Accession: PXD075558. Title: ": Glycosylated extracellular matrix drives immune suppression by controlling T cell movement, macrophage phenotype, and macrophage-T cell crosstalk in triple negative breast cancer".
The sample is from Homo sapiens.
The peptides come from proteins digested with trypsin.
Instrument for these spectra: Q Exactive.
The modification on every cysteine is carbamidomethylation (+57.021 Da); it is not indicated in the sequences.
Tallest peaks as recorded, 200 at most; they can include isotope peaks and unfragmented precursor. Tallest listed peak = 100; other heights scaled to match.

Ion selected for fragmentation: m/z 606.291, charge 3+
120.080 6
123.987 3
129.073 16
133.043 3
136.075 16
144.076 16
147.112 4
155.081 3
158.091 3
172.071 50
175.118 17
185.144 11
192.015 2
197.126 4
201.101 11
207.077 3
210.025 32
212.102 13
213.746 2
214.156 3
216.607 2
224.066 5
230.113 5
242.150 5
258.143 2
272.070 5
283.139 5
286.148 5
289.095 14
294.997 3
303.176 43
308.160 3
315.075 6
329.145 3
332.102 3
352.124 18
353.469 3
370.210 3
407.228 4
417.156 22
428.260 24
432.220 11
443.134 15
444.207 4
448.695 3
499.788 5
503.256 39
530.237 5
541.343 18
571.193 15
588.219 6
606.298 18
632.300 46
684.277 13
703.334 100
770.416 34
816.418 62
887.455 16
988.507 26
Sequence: (+43.01)-QCQQLQTAIAEAEQR
Certainty: 0.65
Not ruled out: something unlisted, 0.35
Precursor neutral mass: 1815.851 Da
Assignments:
703.33  y6
816.42  y7
172.07  b1
632.30  y5
303.18  y2
503.26  y4
988.51  y9
417.16  internal CQQ
175.12  y1
887.46  y8
144.08  a1
443.13  b3-NH3
571.19  b4-NH3
289.10  internal CQ
684.28  b5-NH3
212.10  internal QT-H2O
432.22  y3
588.22  b4
315.08  b2-NH3
242.15  internal QL
530.24  internal CQQL
286.15  y2-NH3
230.11  internal QT
214.16  internal QL-CO
332.10  b2
133.04  imm C(cam)
370.21  internal QQL
158.09  y1-NH3
329.15  internal AEQ